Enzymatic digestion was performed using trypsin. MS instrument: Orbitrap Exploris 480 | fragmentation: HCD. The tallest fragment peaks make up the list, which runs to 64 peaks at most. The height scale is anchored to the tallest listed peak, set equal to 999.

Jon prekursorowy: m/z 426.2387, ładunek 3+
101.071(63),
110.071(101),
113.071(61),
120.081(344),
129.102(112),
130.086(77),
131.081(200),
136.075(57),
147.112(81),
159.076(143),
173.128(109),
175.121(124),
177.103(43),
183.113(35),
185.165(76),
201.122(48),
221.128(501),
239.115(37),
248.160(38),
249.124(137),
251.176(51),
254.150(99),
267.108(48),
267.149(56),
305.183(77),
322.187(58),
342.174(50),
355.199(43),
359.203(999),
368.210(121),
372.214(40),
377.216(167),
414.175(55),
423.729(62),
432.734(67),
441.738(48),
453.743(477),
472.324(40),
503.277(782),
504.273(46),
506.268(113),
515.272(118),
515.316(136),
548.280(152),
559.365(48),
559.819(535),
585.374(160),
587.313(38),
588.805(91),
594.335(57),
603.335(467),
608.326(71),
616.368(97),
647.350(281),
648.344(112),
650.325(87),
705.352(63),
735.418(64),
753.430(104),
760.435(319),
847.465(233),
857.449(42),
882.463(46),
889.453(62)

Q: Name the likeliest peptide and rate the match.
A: ASLVYRLDPSR - 99%

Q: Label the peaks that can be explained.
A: 131.081 is a2 | 136.075 is imm. Y | 159.076 is b2 | 173.128 is internal SL-28 | 175.121 is y1 | 183.113 is internal SL-18 | 201.122 is internal SL | 254.150 is b3-18 | 342.174 is y3-17 | 359.203 is y3 | 372.214 is y6(2+) | 453.743 is y7(2+) | 503.277 is y8(2+) | 548.280 is internal YRLD | 559.819 is y9(2+) | 587.313 is y5 | 594.335 is y10-18(2+) | 603.335 is y10(2+) | 889.453 is y7-17
Another precursor seems to contribute: TFFEHTPIGTK, 3+, precursor 426.56. Ions: 147.112 is y1 | 248.160 is y2 | 249.124 is b2 | 305.183 is y3 | 515.316 is y5 | 616.368 is y6 | 882.463 is y8